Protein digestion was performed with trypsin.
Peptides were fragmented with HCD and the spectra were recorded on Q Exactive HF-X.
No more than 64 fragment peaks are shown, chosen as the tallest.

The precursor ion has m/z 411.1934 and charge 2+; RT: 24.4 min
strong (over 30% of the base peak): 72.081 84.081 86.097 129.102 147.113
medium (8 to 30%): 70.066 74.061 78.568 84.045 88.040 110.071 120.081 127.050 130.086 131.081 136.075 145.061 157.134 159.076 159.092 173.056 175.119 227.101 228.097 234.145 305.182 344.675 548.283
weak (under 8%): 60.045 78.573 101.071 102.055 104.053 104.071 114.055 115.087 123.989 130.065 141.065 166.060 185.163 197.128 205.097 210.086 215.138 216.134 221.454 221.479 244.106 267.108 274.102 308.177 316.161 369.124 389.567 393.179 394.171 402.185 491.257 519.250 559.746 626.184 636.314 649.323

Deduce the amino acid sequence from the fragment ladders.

Precursor at m/z 411.1934 and 2+, hence neutral mass 820.372 Da.

The y ions, taken from the C-terminus, build up from water plus a proton (19.018):
y1 147.113: +128.095 = K
y2 234.145: +87.032 = S
y3 305.182: +71.037 = A
y4 491.257: +186.075 = W
y5 548.283: +57.026 = G
y6 649.323: +101.040 = T
Final y -> MH+: 172.06 = tentatively D + G, order unknown

The b ladder begins at 1.007 (a proton) and is read from the N-terminus:
b2 173.056: +172.049 = tentatively D + G, order unknown
b3 274.102: +101.046 = T

Putting the steps together: <172.049>TGWASK. This is not a full sequence.

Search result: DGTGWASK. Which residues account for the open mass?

DG weighs 172.048, for the gap of 172.049.
Calculated mass 820.372 Da; observed 820.372 Da.

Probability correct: 99%
Annotated peaks:
| m/z | ion |
|---|---|
| 60.05 | imm. S |
| 74.06 | imm. T |
| 84.08 | imm. K-NH3 |
| 88.04 | a1 |
| 129.10 | y1-H2O |
| 130.09 | y1-NH3 |
| 145.06 | a2 |
| 147.11 | y1 |
| 159.09 | imm. W |
| 173.06 | b2 |
| 216.13 | y2-H2O |
| 234.15 | y2 |
| 274.10 | b3 |
| 305.18 | y3 |
| 316.16 | y6-H2O²⁺ |
| 344.68 | y7-H2O²⁺ |
| 402.19 | prec-H2O²⁺ |
| 491.26 | y4 |
| 548.28 | y5 |
| 649.32 | y6 |